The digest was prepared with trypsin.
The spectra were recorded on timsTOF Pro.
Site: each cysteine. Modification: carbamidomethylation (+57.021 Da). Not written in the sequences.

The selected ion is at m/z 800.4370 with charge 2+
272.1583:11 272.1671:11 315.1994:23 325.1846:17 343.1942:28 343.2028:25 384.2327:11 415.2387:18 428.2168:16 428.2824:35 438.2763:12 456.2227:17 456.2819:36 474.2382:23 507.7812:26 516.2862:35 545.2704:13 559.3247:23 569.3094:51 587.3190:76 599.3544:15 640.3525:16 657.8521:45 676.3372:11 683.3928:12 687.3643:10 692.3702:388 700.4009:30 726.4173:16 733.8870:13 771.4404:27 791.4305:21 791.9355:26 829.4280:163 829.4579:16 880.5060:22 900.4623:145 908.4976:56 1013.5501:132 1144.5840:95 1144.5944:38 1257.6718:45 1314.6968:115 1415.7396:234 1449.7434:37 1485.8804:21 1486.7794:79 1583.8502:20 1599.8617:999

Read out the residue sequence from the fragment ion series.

From precursor m/z 800.4370 and charge 2+, the neutral mass comes to 1598.859 Da.

The y ions, taken from the C-terminus, build up from water plus a proton (19.018):
y ion 692.3702: +673.3524 = a gap (residues unknown)
y ion 829.4280: +137.0578 = H
y ion 900.4623: +71.0343 = A
y ion 1013.5501: +113.0878 = L/I
y ion 1144.5944: +131.0443 = M
y ion 1257.6718: +113.0774 = L/I
y ion 1314.6968: +57.0250 = G
y ion 1415.7396: +101.0428 = T
y ion 1486.7794: +71.0398 = A
Whole peptide (MH+) minus the last y ion: 113.09 = L/I

b ladder, starting at 1.007 for a proton, read from the N-terminus:
b ion 343.1942: +342.1869 = a gap that may be R + W (this step gives no order)
b ion 456.2819: +113.0877 = L/I
b ion 587.3190: +131.0371 = M
b ion 700.4009: +113.0819 = L/I
b ion 771.4404: +71.0395 = A
b ion 908.4976: +137.0572 = H
What is left from the last b ion to MH+ less water: 673.36 = a gap (residues unknown)

Putting the steps together: LATGLMLAH[673.3524]. This is not a full sequence. I and L are not distinguished.

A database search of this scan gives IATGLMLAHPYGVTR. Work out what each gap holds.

- PYGVTR: calculated 673.355, observed 673.3524
Total: 1598.860 Da calculated, 1598.859 Da from the precursor.

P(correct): 0.99
What each peak is: 272.16: int(TGL) | 315.20: a4 | 325.18: b4-H2O | 343.19: b4 | 415.24: int(GLML) | 428.28: a5 | 456.28: b5 | 559.32: a6 | 569.31: b6-H2O | 587.32: b6 | 657.85: y12(2+) | 692.37: y6 | 700.40: b7 | 771.44: b8 | 791.43: precursor-H2O(2+) | 791.94: precursor-H2O(2+) iso1 | 829.43: y7 | 880.51: a9 | 900.46: y8 | 908.50: b9 | 1013.55: y9 | 1144.59: y10 | 1257.67: y11 | 1314.70: y12 | 1415.74: y13 | 1486.78: y14 | 1599.86: precursor